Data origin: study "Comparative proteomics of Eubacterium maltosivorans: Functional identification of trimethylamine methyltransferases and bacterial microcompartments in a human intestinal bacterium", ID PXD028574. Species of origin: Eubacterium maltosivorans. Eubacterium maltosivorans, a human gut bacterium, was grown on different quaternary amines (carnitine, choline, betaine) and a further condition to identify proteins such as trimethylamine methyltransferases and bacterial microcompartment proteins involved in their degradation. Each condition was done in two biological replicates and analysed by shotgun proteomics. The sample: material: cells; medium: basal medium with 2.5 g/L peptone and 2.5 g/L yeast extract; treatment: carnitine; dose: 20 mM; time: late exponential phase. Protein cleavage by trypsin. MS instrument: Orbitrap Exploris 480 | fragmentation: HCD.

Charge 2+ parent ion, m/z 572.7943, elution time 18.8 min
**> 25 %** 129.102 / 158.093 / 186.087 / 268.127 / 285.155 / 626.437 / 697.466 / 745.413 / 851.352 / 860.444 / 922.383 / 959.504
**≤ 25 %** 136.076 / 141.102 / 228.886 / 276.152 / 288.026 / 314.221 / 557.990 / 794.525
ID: NAVDAGLLDEK (very likely, 90%)
Mods: none; Mass error: -2.7 ppm; Matched intensity: 59%; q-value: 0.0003; Protein match: Delta-aminolevulinic acid dehydratase (CPZ25_016795, A0A4P9CDF0); Position in protein: 278-288
Ion assignments:
mz,ion
276.152,y2
745.413,y7
860.444,y8
959.504,y9
186.087,b2
285.155,b3
129.102,y1-H2O
268.127,b3-NH3
158.093,a2